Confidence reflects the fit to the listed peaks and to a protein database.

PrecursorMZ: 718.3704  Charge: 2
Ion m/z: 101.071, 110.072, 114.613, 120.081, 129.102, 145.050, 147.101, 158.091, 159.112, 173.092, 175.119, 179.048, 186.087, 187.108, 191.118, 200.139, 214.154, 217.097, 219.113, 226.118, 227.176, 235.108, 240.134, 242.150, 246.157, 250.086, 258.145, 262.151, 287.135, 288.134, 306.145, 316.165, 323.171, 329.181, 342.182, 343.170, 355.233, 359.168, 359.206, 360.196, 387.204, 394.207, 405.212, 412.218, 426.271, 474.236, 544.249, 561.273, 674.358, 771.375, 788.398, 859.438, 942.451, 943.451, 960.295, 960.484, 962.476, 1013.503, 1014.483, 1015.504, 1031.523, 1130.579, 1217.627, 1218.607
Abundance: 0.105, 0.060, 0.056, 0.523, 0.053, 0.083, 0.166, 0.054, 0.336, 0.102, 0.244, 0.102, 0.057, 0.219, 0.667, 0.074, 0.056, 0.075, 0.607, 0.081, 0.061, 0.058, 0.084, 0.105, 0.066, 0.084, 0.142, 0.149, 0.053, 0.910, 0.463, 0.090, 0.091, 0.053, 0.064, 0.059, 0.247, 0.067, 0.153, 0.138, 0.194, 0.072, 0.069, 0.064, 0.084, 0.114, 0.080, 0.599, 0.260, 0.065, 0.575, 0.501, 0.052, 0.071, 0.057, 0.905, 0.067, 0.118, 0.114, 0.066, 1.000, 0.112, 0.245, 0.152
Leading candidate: AFSVATANISNNAR
Chance of being right: 99%
Elemental formula: C60H98N20O21
Calculated monoisotopic mass: 1434.7215 Da
Precursor mass error: +3.3 ppm
Explained intensity: 79%
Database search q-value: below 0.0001
Neutral mass: 1434.726 Da
Stretches of unproven order: A1-F2
Marked peaks: 120.081 [imm(F)] | 158.091 [y1-NH3] | 159.112 [internal SV-CO] | 173.092 [internal AT] | 175.119 [y1] | 186.087 [internal AN] | 187.108 [internal SV] | 191.118 [a2] | 217.097 [internal FS-H2O] | 219.113 [b2] | 235.108 [internal FS] | 240.134 [internal SVA-H2O] | 246.157 [y2] | 258.145 [internal SVA] | 287.135 [internal TAN] | 288.134 [b3-H2O] | 306.145 [b3] | 343.170 [y3-NH3] | 360.196 [y3] | 387.204 [b4-H2O] | 405.212 [b4] | 474.236 [y4] | 544.249 [y5-NH3] | 561.273 [y5] | 674.358 [y6] | 771.375 [y7-NH3] | 788.398 [y7] | 859.438 [y8] | 943.451 [y9-NH3] | 960.484 [y9] | 1013.503 [y10-H2O] | 1014.483 [y10-NH3] | 1031.523 [y10] | 1130.579 [y11] | 1217.627 [y12]

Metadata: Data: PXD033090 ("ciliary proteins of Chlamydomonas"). Sampled organism(s): Chlamydomonas reinhardtii. Recorded for this sample: strain: 21gr (CC-1690, mt+); genotype: wild type; material: cilia. The proteins had been digested by trypsin. The measurements used Q Exactive HF as the mass spectrometer and HCD for fragmentation.